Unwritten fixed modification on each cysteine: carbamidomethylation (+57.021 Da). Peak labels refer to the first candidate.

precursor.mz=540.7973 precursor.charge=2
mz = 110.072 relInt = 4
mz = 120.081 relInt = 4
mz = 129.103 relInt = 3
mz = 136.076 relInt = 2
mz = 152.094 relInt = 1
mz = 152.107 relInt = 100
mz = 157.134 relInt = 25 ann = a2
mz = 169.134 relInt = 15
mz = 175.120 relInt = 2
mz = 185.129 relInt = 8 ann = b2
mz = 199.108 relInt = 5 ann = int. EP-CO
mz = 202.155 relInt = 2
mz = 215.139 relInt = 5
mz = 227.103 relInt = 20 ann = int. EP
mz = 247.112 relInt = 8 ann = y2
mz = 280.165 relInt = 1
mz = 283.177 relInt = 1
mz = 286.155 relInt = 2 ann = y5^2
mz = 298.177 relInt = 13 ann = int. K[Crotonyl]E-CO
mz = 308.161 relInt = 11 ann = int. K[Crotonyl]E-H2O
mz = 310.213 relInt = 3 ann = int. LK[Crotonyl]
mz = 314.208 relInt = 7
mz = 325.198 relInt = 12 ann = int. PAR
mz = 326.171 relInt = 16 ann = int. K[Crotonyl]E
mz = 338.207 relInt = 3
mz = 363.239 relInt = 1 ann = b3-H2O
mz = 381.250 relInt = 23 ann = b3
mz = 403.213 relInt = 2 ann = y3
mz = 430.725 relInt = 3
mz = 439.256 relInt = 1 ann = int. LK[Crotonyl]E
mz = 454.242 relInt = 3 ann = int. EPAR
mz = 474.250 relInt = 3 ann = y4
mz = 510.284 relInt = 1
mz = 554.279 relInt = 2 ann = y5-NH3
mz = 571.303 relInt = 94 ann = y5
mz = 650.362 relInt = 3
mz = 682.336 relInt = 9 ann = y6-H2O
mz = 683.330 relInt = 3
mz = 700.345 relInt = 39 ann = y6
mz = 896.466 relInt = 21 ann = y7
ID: ALK[Crotonyl]EPARPM 0.90
Modifications: crotonylation on K3
Chemical formula: C48H81N13O13S
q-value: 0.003
Neutral mass: 1079.580 Da
Termini: one end was not made by the enzyme

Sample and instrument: Sample source (organism): Escherichia coli. Sample details: material: whole-cell protein; genotype: wild type; extract: crotonyl-lysine peptide enrichment. The proteins had been digested by trypsin. Spectra from Q Exactive, fragmentation method HCD.